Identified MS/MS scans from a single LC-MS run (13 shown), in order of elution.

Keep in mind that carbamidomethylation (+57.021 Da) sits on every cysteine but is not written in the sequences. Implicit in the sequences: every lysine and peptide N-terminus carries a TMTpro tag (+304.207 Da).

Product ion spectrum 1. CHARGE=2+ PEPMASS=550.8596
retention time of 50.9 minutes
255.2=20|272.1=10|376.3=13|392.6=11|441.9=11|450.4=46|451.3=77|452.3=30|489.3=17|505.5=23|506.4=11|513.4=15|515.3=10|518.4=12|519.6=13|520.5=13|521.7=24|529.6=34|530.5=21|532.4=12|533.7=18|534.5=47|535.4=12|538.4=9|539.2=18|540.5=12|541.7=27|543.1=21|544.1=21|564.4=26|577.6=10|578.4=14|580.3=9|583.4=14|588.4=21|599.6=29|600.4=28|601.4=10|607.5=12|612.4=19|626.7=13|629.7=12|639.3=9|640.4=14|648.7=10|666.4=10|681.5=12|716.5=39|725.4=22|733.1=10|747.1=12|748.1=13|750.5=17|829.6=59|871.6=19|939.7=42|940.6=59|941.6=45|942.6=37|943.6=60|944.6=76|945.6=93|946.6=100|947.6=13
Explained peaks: y2 = 272.1, y4 = 513.4, y5 = 612.4, y6 = 725.4, b1 = 376.3, b2 = 489.3, b3 = 588.4, b4 = 716.5, b5 = 829.6, y2-NH3 = 255.2, prec-H2O²⁺ = 541.7
Top hit: ALVQLPR
P(correct): 0.90
Molecular formula: C44[13C]7H90N12[15N]2O12 | Calculated monoisotopic mass: 1099.7038 Da | Share of listed intensity explained: 16% | Order not shown by the fragments: P6-R7

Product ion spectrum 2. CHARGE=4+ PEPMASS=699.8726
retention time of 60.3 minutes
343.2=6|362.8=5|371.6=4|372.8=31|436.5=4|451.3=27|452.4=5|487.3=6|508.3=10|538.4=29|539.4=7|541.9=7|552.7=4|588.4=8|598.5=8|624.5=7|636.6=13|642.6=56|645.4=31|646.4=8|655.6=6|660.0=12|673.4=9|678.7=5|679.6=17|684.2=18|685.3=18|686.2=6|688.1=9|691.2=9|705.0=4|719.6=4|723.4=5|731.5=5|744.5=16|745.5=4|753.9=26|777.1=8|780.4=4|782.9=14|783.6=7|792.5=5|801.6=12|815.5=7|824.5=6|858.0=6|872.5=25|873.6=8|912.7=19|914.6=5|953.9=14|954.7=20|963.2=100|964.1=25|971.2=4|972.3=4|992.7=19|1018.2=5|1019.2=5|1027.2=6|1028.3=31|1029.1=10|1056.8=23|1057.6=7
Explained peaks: y1 = 451.3, y2 = 538.4, y3²⁺ = 343.2, y6²⁺ = 487.3, y11²⁺ = 801.6, y12²⁺ = 858.0, y13²⁺ = 914.6, y14²⁺ = 963.2, y14³⁺ = 642.6, y15²⁺ = 1027.2, b3 = 588.4, b4 = 645.4, b5²⁺ = 372.8, b6 = 872.5, b10²⁺ = 655.6, b14²⁺ = 912.7, b15²⁺ = 992.7, b16²⁺ = 1028.3, b17²⁺ = 1056.8, y3 or y15³⁺ = 685.3, b5 or y10²⁺ = 744.5, y1 isotope = 452.4, y2 isotope = 539.4, b6 isotope = 873.6
Top hit: SPVGVQPILNEHTFCAGM[+15.9949]SK
P(correct): 0.99
Molecular formula: C110[13C]14H200N28[15N]4O36S2 | Calculated monoisotopic mass: 2795.4596 Da | Share of listed intensity explained: 59% | Order not shown by the fragments: S1-V3, E11-F14

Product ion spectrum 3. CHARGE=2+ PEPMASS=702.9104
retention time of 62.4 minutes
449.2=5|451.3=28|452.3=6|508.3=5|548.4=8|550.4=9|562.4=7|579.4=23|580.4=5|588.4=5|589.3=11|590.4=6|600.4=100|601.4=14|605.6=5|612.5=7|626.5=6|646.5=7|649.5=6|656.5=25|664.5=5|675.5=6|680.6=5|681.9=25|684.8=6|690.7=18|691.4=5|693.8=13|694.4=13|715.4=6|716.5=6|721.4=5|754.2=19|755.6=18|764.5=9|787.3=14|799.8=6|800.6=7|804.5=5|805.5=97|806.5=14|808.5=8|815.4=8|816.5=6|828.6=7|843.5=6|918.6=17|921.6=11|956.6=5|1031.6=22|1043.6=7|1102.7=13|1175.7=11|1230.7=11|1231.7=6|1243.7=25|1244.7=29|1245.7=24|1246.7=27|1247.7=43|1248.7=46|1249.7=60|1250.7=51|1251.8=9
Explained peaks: y5 = 600.4, y6 = 715.4, y7 = 843.5, y8 = 956.6, y9 = 1043.6, b2 = 449.2, b3 = 562.4, b5 = 805.5, b6 = 918.6, b7 = 1031.6, b8 = 1102.7, b9 = 1230.7, prec-H2O²⁺ = 693.8, y5 isotope = 601.4, b5 isotope = 806.5, b9 isotope = 1231.7
Top hit: GSLQDLLAQR
P(correct): 0.99
Molecular formula: C54[13C]7H106N16[15N]2O19 | Calculated monoisotopic mass: 1403.8057 Da | Share of listed intensity explained: 33% | Order not shown by the fragments: none

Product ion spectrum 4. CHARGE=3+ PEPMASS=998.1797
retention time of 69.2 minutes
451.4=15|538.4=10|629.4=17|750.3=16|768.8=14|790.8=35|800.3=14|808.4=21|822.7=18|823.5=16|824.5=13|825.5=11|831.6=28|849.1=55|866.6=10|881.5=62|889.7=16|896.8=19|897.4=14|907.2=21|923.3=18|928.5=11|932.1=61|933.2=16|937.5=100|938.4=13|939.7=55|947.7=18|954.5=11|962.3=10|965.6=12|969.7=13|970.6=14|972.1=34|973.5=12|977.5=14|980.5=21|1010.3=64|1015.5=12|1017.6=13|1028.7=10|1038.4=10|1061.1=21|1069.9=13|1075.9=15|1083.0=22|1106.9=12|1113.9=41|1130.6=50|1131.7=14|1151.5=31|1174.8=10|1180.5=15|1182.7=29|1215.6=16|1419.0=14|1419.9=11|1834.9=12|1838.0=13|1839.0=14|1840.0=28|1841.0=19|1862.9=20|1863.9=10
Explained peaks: y5 = 629.4, y7 = 800.3, y8 = 928.5, y9 = 1015.5, y11 = 1215.6, y17 = 1862.9, y17²⁺ = 932.1, b5 = 831.6, b6 = 1017.6, b7 = 1130.6, b13²⁺ = 889.7, b19²⁺ = 1182.7, b7 isotope = 1131.7, y17 isotope = 1863.9
Top hit: STPIQWLPGHDLQSLSQGNPENNR
P(correct): 0.90
Molecular formula: C123[13C]7H203N37[15N]2O42 | Calculated monoisotopic mass: 2991.5123 Da | Share of listed intensity explained: 22% | Order not shown by the fragments: S1-Q5, P8-Q13, S14-L15, G18-N19, P20-R24

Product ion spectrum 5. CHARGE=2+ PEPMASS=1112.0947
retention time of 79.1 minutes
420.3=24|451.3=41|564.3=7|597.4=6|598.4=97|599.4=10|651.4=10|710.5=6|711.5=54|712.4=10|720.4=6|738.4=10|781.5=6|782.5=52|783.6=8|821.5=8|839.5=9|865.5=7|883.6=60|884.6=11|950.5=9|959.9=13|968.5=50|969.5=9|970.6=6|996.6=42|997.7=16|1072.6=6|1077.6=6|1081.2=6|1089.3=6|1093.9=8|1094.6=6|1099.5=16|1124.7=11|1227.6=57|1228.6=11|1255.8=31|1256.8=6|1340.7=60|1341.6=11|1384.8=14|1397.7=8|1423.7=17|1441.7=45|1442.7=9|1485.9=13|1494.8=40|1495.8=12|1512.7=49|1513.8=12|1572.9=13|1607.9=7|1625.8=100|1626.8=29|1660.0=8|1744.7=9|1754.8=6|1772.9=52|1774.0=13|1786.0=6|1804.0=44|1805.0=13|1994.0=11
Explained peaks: y1 = 451.3, y2 = 598.4, y3 = 711.5, y4 = 782.5, y5 = 883.6, y6 = 996.6, y7 = 1124.7, y8 = 1255.8, y9 = 1384.8, y10 = 1485.9, y11 = 1572.9, y12 = 1660.0, y14 = 1804.0, b1 = 420.3, b3 = 564.3, b4 = 651.4, b5 = 738.4, b6 = 839.5, b7 = 968.5, b8 = 1099.5, b9 = 1227.6, b10 = 1340.7, b11 = 1441.7, b12 = 1512.7, b13 = 1625.8, b14 = 1772.9, y5-H2O = 865.5, y14-H2O = 1786.0, b5-H2O = 720.4, b6-H2O = 821.5, b7-H2O = 950.5, b11-H2O = 1423.7, b12-H2O = 1494.8, b13-H2O = 1607.9, b14-H2O = 1754.8, a5 = 710.5, y2 isotope = 599.4, y3 isotope = 712.4, y4 isotope = 783.6, y5 isotope = 884.6, b7 isotope = 969.5, y6 isotope = 997.7, b9 isotope = 1228.6, y8 isotope = 1256.8, b10 isotope = 1341.6, b11 isotope = 1442.7, b12 isotope = 1513.8, b13 isotope = 1626.8, b14 isotope = 1774.0, y14 isotope = 1805.0
Top hit: DGSSSTEMQLTAIFK
P(correct): 0.99
Molecular formula: C84[13C]14H161N19[15N]4O32S | Calculated monoisotopic mass: 2222.1750 Da | Share of listed intensity explained: 92% | Order not shown by the fragments: G2-S3

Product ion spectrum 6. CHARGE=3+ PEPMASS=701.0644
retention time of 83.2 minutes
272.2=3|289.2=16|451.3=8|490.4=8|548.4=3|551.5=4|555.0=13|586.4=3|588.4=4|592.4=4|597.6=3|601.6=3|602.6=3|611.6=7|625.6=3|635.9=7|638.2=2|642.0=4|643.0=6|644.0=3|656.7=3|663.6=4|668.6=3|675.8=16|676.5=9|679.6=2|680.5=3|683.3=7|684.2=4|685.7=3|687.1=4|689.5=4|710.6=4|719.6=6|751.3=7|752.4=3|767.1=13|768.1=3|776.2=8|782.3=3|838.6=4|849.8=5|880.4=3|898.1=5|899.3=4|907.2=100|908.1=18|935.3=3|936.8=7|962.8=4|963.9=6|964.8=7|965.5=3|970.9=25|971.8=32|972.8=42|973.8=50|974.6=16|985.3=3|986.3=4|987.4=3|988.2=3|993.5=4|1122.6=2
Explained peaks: y2 = 289.2, y6 = 751.3, y7 = 880.4, y8 = 993.5, y9 = 1122.6, b4²⁺ = 555.0, b6²⁺ = 675.8, b7²⁺ = 719.6, b10²⁺ = 907.2, b8-H2O²⁺ = 767.1, y6 isotope = 752.4
Top hit: KLEEIESLFDNR
P(correct): 0.99
Molecular formula: C81[13C]14H155N19[15N]4O29 | Calculated monoisotopic mass: 2100.1712 Da | Share of listed intensity explained: 32% | Order not shown by the fragments: K1-E3, L8-D10, N11-R12

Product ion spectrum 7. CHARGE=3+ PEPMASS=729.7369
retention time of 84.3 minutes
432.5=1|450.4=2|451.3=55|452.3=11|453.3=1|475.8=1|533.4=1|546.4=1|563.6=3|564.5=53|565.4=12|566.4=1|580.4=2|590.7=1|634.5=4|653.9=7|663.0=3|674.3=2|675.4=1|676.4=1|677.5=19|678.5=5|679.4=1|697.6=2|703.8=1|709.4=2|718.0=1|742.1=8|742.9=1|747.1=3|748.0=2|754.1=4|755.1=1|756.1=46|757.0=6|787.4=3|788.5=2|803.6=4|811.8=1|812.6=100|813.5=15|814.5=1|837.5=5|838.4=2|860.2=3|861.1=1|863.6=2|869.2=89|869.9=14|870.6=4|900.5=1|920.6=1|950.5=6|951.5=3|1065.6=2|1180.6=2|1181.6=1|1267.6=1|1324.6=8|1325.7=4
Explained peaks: y1 = 451.3, y2 = 564.5, y3 = 677.5, b2 = 580.4, b3 = 709.4, b5 = 837.5, b6 = 950.5, b7 = 1065.6, b8 = 1180.6, b9²⁺ = 634.5, b10 = 1324.6, b10²⁺ = 663.0, b11²⁺ = 756.1, b12²⁺ = 812.6, b13²⁺ = 869.2, b10-H2O²⁺ = 653.9, b11-H2O²⁺ = 747.1, b12-H2O²⁺ = 803.6, y2 isotope = 565.4, y3 isotope = 678.5, b5 isotope = 838.4, b6 isotope = 951.5, b8 isotope = 1181.6, b10 isotope = 1325.7
Top hit: FQEGALDDSGWLIK
P(correct): 0.99
Molecular formula: C88[13C]14H157N19[15N]4O29 | Calculated monoisotopic mass: 2186.1869 Da | Share of listed intensity explained: 80% | Order not shown by the fragments: F1-Q2, G4-A5

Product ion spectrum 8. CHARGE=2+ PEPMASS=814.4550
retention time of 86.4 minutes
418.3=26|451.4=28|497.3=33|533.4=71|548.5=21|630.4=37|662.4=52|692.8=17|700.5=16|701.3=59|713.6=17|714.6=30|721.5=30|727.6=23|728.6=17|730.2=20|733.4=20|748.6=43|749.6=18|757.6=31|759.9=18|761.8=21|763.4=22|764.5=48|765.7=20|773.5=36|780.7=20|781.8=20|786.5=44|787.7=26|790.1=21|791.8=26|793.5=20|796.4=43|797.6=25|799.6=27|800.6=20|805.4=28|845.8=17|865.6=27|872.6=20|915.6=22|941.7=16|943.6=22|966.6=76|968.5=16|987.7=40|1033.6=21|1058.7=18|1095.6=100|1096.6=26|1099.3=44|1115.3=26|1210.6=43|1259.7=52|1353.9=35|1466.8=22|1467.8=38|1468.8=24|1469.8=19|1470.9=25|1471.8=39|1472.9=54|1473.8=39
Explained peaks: y8 = 966.6, y9 = 1095.6, y9²⁺ = 548.5, y10 = 1210.6, b1 = 418.3, b2 = 533.4, b3 = 662.4, b5 = 872.6, b6 = 943.6, a6 = 915.6, prec-H2O²⁺ = 805.4, y9 isotope = 1096.6
Top hit: LDEPLASYIFR
P(correct): 0.99
Molecular formula: C70[13C]7H119N15[15N]2O21 | Calculated monoisotopic mass: 1626.8942 Da | Share of listed intensity explained: 26% | Order not shown by the fragments: P4-L5, S7-R11

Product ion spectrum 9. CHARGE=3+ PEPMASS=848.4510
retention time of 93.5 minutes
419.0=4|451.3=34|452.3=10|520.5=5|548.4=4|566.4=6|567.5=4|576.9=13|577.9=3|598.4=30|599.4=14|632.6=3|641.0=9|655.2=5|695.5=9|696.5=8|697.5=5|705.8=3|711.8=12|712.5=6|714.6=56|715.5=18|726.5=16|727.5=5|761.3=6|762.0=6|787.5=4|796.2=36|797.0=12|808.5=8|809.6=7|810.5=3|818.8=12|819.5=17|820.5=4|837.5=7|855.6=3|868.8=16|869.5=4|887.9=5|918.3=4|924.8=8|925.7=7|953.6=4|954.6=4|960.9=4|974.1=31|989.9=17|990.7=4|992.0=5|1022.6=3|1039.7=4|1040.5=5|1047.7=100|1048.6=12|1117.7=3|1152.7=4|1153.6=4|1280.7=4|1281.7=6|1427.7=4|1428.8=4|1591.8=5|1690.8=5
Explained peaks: y1 = 451.3, y2 = 598.4, y3 = 726.5, y5 = 953.6, b6 = 1039.7, b7 = 1152.7, b7²⁺ = 576.9, b8 = 1280.7, b8²⁺ = 641.0, b9 = 1427.7, b9²⁺ = 714.6, b10²⁺ = 796.2, y4-NH3 = 837.5, y10-H2O²⁺ = 808.5, y2 isotope = 599.4, y3 isotope = 727.5
Top hit: M[+15.9949]VTEEEIQFYVQQFK
P(correct): 0.99
Molecular formula: C104[13C]14H181N21[15N]4O34S | Calculated monoisotopic mass: 2542.3275 Da | Share of listed intensity explained: 36% | Order not shown by the fragments: M1-E6, V11-Q12

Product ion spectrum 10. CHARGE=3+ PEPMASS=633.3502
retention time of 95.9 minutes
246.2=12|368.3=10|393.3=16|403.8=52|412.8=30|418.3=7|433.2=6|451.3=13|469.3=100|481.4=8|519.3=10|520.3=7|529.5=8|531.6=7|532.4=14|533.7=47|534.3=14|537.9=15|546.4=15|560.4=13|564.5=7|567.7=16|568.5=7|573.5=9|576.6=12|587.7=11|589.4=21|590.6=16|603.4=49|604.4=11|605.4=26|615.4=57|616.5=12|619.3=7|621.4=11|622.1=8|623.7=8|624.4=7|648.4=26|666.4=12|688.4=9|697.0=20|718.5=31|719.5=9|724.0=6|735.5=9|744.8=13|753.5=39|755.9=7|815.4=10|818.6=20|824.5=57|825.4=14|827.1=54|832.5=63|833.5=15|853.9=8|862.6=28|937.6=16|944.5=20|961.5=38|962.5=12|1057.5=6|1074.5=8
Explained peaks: y2 = 246.2, y3 = 393.3, y5 = 603.4, y6 = 718.5, y7 = 832.5, y8 = 961.5, y8²⁺ = 481.4, y9 = 1074.5, y9²⁺ = 537.9, y10²⁺ = 573.5, b2 = 519.3, b3 = 666.4, b5 = 824.5, b5²⁺ = 412.8, b6 = 937.6, b6²⁺ = 469.3, b7²⁺ = 533.7, b10²⁺ = 697.0, b12²⁺ = 827.1, b13²⁺ = 862.6, y7-NH3 = 815.4, y8-NH3 = 944.5, y9-NH3 = 1057.5, y10-H2O²⁺ = 564.5, b4-H2O = 735.5, b3-H2O or b9²⁺ = 648.4, b4 or b11²⁺ = 753.5, y5 isotope = 604.4, y6 isotope = 719.5, b5 isotope = 825.4, y7 isotope = 833.5, y8 isotope = 962.5
Top hit: TIFSALENDPLFAR
P(correct): 0.99
Molecular formula: C81[13C]7H137N19[15N]2O25 | Calculated monoisotopic mass: 1897.0270 Da | Share of listed intensity explained: 64% | Order not shown by the fragments: T1-I2

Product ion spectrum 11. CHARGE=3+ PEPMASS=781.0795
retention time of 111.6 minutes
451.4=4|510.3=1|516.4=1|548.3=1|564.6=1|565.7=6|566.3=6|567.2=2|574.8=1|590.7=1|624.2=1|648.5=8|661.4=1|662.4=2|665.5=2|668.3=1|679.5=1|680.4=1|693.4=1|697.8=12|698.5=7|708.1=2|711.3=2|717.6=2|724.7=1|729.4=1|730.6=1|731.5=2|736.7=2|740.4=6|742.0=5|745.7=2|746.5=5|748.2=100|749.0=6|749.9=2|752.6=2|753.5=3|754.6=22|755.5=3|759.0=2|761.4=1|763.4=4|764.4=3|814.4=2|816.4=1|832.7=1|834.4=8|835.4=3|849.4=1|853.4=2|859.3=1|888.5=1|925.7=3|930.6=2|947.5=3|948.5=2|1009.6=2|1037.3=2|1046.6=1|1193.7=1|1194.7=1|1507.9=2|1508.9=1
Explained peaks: y9 = 834.4, y10 = 947.5, b10²⁺ = 648.5, b11²⁺ = 697.8, b12 = 1507.9, b12²⁺ = 754.6, y9 isotope = 835.4, y10 isotope = 948.5, b12 isotope = 1508.9
Top hit: LGSGDDISVFVIPLGGPGSYS
P(correct): 0.90
Molecular formula: C100[13C]7H166N22[15N]2O34 | Calculated monoisotopic mass: 2340.2174 Da | Share of listed intensity explained: 21% | Order not shown by the fragments: L1-F10, P13-S21

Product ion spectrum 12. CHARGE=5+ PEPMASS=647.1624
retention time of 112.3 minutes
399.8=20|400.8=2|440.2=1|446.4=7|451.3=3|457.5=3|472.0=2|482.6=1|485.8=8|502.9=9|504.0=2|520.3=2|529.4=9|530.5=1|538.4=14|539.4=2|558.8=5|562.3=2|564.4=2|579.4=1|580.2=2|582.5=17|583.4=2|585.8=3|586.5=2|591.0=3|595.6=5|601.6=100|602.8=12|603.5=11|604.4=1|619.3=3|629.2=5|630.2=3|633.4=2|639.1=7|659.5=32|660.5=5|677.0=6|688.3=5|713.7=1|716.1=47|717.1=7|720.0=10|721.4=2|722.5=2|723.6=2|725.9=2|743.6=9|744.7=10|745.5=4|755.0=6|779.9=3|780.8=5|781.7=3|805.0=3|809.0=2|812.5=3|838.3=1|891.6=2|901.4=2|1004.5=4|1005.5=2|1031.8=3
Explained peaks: y1 = 451.3, y4²⁺ = 399.8, y7²⁺ = 529.4, y13³⁺ = 582.5, y14³⁺ = 601.6, y17³⁺ = 720.0, y18³⁺ = 743.6, b4 = 721.4, b6 = 891.6, b7 = 1004.5, b7²⁺ = 502.9, b8²⁺ = 538.4, b11²⁺ = 716.1, b12²⁺ = 744.7, y9²⁺ or b10²⁺ = 659.5, b7 isotope = 1005.5
Top hit: VTSEVALAEILGADLQM[+15.9949]LSGDPHLK
P(correct): 0.99
Molecular formula: C130[13C]14H241N31[15N]4O45S | Calculated monoisotopic mass: 3230.7718 Da | Share of listed intensity explained: 64% | Order not shown by the fragments: V1-E4, V5-A6, E9-L11, A13-L18, S19-D21, P22-L24

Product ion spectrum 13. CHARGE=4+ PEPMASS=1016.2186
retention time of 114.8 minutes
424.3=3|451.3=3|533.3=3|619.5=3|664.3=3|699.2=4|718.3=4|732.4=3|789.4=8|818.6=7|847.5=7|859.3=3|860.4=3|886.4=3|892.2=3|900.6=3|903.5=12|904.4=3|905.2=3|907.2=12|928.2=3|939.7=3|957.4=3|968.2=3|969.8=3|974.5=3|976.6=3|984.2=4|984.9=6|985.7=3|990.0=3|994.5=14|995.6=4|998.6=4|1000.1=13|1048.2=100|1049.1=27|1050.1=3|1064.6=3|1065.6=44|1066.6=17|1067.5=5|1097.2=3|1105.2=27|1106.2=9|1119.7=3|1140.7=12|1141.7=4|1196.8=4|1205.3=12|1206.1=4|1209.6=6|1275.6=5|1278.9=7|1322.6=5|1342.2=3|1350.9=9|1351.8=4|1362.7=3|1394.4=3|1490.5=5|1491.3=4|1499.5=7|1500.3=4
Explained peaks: y3 = 451.3, y17²⁺ = 1048.2, y18²⁺ = 1105.2, y19²⁺ = 1140.7, y20²⁺ = 1205.3, y23²⁺ = 1350.9, y24²⁺ = 1394.4, b3 = 619.5, b4 = 732.4, b5 = 847.5, b6 = 994.5, b7 = 1065.6, b9 = 1275.6, b10 = 1362.7, b6 isotope = 995.6, b7 isotope = 1066.6
Top hit: GPCLDFAPLSGSFEANPPFCEELMDAMVSHFER
P(correct): 0.90
Molecular formula: C173[13C]7H266N42[15N]2O55S4 | Calculated monoisotopic mass: 4060.8429 Da | Share of listed intensity explained: 53% | Order not shown by the fragments: G1-C3, P8-L9, G11-F13, P17-H30, F31-R33

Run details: The sample is from Homo sapiens. Sample details: material: retina (macular punch inferior to fovea); mixed in multiplex: post-mortem interval 12 h and 18 h, 7 donors; fraction: high pH fraction 29% acetonitrile. Protein cleavage by trypsin. MS2 spectra: CID, acquired on Orbitrap Eclipse. Low-resolution MS/MS; allow 0.5 m/z on fragment masses.